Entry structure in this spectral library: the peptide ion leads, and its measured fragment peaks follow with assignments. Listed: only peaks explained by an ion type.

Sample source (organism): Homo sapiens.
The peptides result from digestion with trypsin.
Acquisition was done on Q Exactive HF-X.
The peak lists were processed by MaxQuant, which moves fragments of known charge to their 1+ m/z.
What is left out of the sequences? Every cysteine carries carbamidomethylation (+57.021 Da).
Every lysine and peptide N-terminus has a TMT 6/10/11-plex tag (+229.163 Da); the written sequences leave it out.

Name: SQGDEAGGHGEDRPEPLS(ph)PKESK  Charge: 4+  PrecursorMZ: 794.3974
> 110.072|142 "Imm-H"
> 230.171|387 "whole tag"
> 317.203|53 "b1"
> 376.277|49 "y1"
> 445.262|34 "b2"
> 463.309|65 "y2"
> 592.352|42 "y3"
> 617.312|155 "b4"
> 746.353|43 "b5"
> 817.390|27 "b6"
> 931.434|50 "b8"
> 1040.499|31 "a9"
> 1046.664|1000 "y5"
> 1068.496|36 "b9"
> 1115.686|54 "y6-98"
> 1125.516|25 "b10"
> 1254.558|35 "b11"
> 1325.823|121 "y8-98"
> 1369.585|76 "b12"
> 1508.662|28 "b13-17"
> 1525.688|77 "b13"
> 1551.918|76 "y10-98"
> 1708.020|134 "y11-98"
> 1723.786|32 "a15"
> 1751.782|103 "b15"
> 1823.048|49 "y12-98"
> 2030.941|353 "b18-98"
> 2284.139|50 "y16-17"
> 2331.257|46 "y18-98"
> 2460.294|79 "y19-98"
> 2614.304|32 "b21-98"
> 2632.344|33 "y21-98"
> 3174.577|143 "prec"
Conf.: 0.99

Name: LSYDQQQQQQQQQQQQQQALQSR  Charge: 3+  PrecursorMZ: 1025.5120
> 101.071|360 "Imm-Q"
> 158.093|76 "y1-17"
> 175.119|305 "y1"
> 230.170|231 "whole tag"
> 257.125|771 "int QQ"
> 262.151|613 "y2"
> 315.260|83 "a1"
> 343.254|259 "b1"
> 373.183|103 "y3-17"
> 385.183|388 "int QQQ"
> 390.210|618 "y3"
> 430.286|253 "b2"
> 503.294|461 "y4"
> 513.242|132 "int QQQQ"
> 574.332|623 "y5"
> 593.350|267 "b3"
> 685.361|80 "y6-17"
> 702.390|343 "y6"
> 708.377|1000 "b4"
> 808.443|79 "a5"
> 813.422|98 "y7-17"
> 830.449|381 "y7"
> 836.436|544 "b5"
> 936.500|139 "a6"
> 941.481|88 "y8-17"
> 958.507|359 "y8"
> 964.495|614 "b6"
> 1064.560|140 "a7"
> 1069.540|101 "y9-17"
> 1086.566|389 "y9"
> 1092.553|605 "b7"
> 1192.618|85 "a8"
> 1197.599|123 "y10-17"
> 1214.625|296 "y10"
> 1220.611|420 "b8"
> 1325.659|110 "y11-17"
> 1342.682|270 "y11"
> 1348.670|302 "b9"
> 1453.714|90 "y12-17"
> 1470.741|197 "y12"
> 1476.730|155 "b10"
> 1598.798|83 "y13"
> 1604.787|100 "b11"
Conf.: 0.99